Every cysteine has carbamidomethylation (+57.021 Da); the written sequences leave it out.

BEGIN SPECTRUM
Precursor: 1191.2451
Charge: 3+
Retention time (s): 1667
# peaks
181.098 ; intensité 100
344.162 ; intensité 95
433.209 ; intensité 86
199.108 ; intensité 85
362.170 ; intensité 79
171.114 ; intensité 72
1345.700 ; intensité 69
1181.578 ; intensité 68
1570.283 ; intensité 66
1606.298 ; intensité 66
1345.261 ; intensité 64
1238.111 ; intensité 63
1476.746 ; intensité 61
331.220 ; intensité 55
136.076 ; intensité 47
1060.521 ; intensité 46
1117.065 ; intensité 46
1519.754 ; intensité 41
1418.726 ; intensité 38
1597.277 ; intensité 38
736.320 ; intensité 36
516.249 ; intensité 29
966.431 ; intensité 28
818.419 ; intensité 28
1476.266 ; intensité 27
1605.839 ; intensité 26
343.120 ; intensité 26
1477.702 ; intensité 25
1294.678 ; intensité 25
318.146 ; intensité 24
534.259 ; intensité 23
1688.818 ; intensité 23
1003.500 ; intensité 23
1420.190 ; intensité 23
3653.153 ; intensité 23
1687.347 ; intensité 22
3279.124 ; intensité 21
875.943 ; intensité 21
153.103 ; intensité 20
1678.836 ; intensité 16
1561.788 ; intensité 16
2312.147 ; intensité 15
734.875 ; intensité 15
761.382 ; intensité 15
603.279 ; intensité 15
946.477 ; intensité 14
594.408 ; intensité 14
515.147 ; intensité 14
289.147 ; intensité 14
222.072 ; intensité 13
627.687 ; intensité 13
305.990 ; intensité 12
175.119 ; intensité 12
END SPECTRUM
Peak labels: Imm-Y at 136.076; a2+ at 171.114; y1+ at 175.119; b2-H2O+ at 181.098; b2+ at 199.108; y2+ at 331.220; b3-H2O+ at 344.162; b3+ at 362.170; b4+ at 433.209; b5-H2O+ at 516.249; b5+ at 534.259; b6-H2O+ at 603.279; b7+ at 736.320; y12-NH3++ at 761.382; y13++ at 818.419; y7+ at 946.477; b9-H2O+ at 966.431; y17++ at 1003.500; y18++ at 1060.521; y19++ at 1117.065; y20++ at 1181.578; y21++ at 1238.111; y22++ at 1294.678; y24++ at 1418.726; y25++ at 1476.266; y26++ at 1519.754; y27-NH3++ at 1561.788; y27++ at 1570.283; y28-NH3++ at 1597.277; y29-NH3++ at 1678.836; y29++ at 1687.347
Shortlist:
#1 (+26)-ATYATSDFTLLELNNAANPAFNLFWAGWDRR (0.90)
Modifications: an acetaldehyde adduct on the N-terminus
Calculated mass: 3570.7321 Da
Mass error: -5.2 ppm
Bonds covered: 16 of 30
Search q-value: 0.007
Source protein: Protease 1 (P15636)
Residues whose order the peaks leave open: A1-T2, F8-T9, N15-N18, P19-F24, W25-D29

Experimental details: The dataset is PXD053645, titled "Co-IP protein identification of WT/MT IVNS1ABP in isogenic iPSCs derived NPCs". Organism: Homo sapiens. Experimental condition: material: iPSC-derived neural progenitor cells; extract: IVNS1ABP antibody co-immunoprecipitation. Digestion: trypsin. MS instrument: LTQ Orbitrap Elite | fragmentation: HCD.